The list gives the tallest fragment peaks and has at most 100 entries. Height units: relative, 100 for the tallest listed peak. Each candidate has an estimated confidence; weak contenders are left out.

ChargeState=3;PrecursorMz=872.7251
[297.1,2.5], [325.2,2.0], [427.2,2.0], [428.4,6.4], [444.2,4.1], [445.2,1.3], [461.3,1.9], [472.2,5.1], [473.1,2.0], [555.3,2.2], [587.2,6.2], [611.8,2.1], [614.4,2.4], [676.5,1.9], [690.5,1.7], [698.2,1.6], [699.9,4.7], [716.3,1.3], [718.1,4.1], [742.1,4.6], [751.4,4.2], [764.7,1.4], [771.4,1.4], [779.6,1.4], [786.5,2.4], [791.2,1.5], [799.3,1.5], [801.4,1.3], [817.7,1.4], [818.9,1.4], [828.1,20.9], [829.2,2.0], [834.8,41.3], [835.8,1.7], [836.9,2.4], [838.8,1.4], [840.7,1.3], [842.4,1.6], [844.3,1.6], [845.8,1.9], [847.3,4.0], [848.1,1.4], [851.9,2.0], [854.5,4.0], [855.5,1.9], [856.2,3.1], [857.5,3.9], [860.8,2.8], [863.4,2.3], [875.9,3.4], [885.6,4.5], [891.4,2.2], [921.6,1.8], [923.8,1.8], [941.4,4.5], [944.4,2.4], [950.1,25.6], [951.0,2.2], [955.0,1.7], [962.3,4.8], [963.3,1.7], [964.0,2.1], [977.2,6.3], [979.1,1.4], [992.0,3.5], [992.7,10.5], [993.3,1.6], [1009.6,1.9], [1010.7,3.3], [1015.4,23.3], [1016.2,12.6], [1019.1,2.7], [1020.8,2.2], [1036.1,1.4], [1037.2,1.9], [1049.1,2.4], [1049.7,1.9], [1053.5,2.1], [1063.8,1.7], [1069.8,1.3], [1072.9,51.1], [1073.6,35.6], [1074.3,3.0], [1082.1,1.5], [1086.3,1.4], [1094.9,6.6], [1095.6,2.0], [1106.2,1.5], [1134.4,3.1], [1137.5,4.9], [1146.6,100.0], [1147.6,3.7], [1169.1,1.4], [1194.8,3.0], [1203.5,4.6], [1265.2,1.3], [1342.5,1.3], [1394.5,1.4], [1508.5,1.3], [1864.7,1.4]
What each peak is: y21²⁺ 1146.6 | y20²⁺ 1072.9 | y23³⁺ 834.8 | y18²⁺ 950.1 | y19²⁺ 1015.4 | y16²⁺ 828.1 | b19-H2O²⁺ 992.7 | b21²⁺ 1094.9 | y4 428.4 | b6 587.2 | b5 472.2 | y21-H2O²⁺ 1137.5 | b9 962.3 | y14²⁺ 742.1 | y17²⁺ 885.6 | y7 751.4 | b7 718.1 | b8 847.3 | b11 1134.4 | y6 614.4 | b9-H2O 944.4 | y11²⁺ 555.3 | y12²⁺ 611.8 | b5 M+1 473.1 | b9 M+1 963.3 | b8 M+1 848.1
Interpretation: GGPIFDMEDGDMEIGMGIHGEPGVR
Est. probability: 0.99
Modified residues: none; Elemental formula: C110H170N30O38S3; Calculated mass: 2615.1454 Da; Precursor mass error: +3.1 ppm; Share of listed intensity explained: 63%; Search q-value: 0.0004; Protein match: Dihydroxyacetone kinase subunit DhaK (CPZ25_014550, A0A4P9CD33); Precursor neutral mass: 2615.153 Da

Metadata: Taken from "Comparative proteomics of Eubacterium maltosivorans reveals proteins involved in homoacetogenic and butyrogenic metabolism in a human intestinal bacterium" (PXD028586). organism=Eubacterium maltosivorans. Experimental condition: material: cells; time: late exponential phase. The protease here was trypsin. The spectra come from LTQ Orbitrap, and fragmentation was by CID. Fragment m/z values are accurate only to about 0.5.